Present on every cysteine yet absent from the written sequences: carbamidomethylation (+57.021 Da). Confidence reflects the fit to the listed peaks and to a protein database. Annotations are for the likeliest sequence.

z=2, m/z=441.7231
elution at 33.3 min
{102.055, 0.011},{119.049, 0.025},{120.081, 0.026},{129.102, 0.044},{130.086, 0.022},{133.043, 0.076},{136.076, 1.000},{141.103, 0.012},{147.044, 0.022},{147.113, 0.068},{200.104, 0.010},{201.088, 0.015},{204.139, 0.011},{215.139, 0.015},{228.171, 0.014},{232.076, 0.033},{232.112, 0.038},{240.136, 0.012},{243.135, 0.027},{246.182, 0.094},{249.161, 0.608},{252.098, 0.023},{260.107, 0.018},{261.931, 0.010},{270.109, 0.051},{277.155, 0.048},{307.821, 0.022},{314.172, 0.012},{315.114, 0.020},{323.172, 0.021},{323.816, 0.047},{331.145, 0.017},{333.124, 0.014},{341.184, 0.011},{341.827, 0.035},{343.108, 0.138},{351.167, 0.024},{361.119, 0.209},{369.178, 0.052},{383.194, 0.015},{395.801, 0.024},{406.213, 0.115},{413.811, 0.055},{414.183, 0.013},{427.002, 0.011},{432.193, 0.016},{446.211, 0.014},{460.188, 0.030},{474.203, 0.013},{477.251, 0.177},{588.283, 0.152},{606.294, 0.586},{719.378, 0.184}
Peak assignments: y1 147.113; y2 246.182; y3 406.213; y4 477.251; y5 606.294; y6 719.378; b2 277.155; y1-H2O 129.102; y1-NH3 130.086; y2-H2O 228.171; y5-H2O 588.283; a2 249.161; int EA 201.088; int IE-CO 215.139; int AC 232.076; int CV-CO 232.112; int IE 243.135; int CV 260.107; int IEA 314.172; int ACV 331.145; int EAC-H2O 343.108; int EAC 361.119; int EACV 460.188; int IEAC 474.203; imm E 102.055; imm C(cam) 133.043; imm Y 136.076
Top candidate: YIEACVK (firm)
Modified residues: only the fixed ones
Chemical formula: C39H63N9O12S
Theoretical neutral mass: 881.4317 Da
Share of listed intensity explained: 86%
Backbone bonds with an ion: 6 of 6
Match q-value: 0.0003
Species: Plasmodium berghei
Precursor neutral mass: 881.432 Da

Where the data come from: The sample was sourced from Plasmodium berghei ANKA. The sample: strain: ANKA. Proteins were subjected to digestion with trypsin. The mass spectrometer used for acquisition was Orbitrap Fusion Lumos.